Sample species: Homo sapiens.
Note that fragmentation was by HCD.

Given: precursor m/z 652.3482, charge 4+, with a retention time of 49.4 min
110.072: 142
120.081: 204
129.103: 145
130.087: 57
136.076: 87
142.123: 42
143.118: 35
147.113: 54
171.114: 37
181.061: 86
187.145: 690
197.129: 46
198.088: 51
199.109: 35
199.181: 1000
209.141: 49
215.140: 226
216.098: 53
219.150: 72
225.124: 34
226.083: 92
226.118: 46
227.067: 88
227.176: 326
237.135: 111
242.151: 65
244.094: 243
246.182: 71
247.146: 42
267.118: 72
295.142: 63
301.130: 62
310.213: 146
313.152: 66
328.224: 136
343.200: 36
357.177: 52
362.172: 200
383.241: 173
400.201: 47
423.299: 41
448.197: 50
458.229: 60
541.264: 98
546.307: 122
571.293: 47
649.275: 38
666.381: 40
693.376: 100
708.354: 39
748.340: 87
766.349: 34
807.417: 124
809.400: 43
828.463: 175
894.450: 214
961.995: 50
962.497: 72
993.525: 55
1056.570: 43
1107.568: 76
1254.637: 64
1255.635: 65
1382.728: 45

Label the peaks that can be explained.
y(1) at 147.11, y(2) at 246.18, y(3) at 383.24, y(4) at 546.31, y(5) at 693.38, y(6) at 807.42, y(7) at 894.45, y(8) at 993.53, y(9) at 1107.57, y(10) at 1254.64, y(11) at 1382.73, y(16) 2+ at 962.00, b(2) at 227.18, b(3) at 328.22, y(1)-H2O at 129.10, y(1)-NH3 at 130.09, b(3)-H2O at 310.21, b(4)-H2O at 423.30, b(6)-H2O at 666.38, a(2) at 199.18, internal PT-CO at 171.11, internal IT-CO at 187.15, internal IT-H2O at 197.13, internal TN-H2O at 198.09, internal PT at 199.11, internal HV-CO at 209.14, internal IT at 215.14, internal TN at 216.10, internal HV at 237.14, internal LQ at 242.15, internal QD at 244.09, internal PTN-H2O at 295.14, internal YH at 301.13, internal PTN at 313.15, internal TLQ at 343.20, internal LQD at 357.18, internal YHV at 400.20, internal FYH at 448.20, internal TLQD at 458.23, internal PTNLD at 541.26, imm. H at 110.07, imm. F at 120.08, imm. Y at 136.08, y(16) 2+ 13C at 962.50, y(10) 13C at 1255.64

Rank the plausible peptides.
IITLQDPTNLDKFNVSNFYHVK
Posterior probability: 99%
Runners-up: none close